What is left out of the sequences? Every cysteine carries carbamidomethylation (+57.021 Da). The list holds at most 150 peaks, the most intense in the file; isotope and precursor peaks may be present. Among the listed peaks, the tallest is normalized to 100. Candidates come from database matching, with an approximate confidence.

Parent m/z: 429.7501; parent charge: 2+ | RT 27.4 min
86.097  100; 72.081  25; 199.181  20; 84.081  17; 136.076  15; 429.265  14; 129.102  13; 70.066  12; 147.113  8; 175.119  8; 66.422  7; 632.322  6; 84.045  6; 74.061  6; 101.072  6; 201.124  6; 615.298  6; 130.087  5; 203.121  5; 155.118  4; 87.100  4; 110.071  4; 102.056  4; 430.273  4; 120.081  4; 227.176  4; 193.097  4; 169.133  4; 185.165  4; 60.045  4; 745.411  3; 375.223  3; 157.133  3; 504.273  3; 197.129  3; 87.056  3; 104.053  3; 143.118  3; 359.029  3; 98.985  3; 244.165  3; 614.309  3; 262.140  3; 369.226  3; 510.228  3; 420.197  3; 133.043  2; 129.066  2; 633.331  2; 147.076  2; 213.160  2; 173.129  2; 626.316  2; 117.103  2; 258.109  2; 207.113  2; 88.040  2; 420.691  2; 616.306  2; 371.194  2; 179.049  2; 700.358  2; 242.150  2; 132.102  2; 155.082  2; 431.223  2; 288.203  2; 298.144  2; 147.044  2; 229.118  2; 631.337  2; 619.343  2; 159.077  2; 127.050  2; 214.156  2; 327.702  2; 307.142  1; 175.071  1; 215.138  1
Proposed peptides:
#1 IIQEIDK [fairly high, 90%]
Modifications: none
Elemental formula: C38H67N9O13
Backbone bonds with an ion: 6 of 6
Source protein: Elongation factor 1-alpha (GL50803_00112304, A8BVR3)
Protein positions: 426-432
Protein's organism: Giardia intestinalis
Measured neutral mass: 857.486 Da
Labelled peaks: y1 +K = 147.113 | y2 +D = 262.140 | y3 +I = 375.223 | y4 +E = 504.273 | y5 +Q = 632.322 | y6 +I = 745.411 | b2 +II = 227.176 | y1-H2O = 129.102 | y1-NH3 = 130.087 | y5-H2O = 614.309 | y5-NH3 = 615.298 | a2 = 199.181 | int IQE = 371.194 | imm E-H2O = 84.045 | imm K-NH3 = 84.081 | imm L/I = 86.097 | imm D = 88.040 | imm Q = 101.072 | imm E = 102.056 | imm L/I 13C = 87.100 | y5-NH3 13C = 616.306 | y5 13C = 633.331

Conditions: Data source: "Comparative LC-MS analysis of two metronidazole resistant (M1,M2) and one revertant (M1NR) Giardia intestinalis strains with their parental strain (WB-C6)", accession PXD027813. Organism(s): Giardia lamblia ATCC 50803. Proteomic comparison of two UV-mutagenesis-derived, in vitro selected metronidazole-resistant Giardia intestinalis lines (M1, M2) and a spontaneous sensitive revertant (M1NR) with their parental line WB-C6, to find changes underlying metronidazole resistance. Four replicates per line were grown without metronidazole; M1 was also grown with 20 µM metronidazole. Experimental condition: material: trophozoite cells; medium: TYI-S-33; strain: WB-C6; genotype: parental, metronidazole sensitive. Cleaved with trypsin. Recorded with HCD fragmentation (instrument: Q Exactive Plus).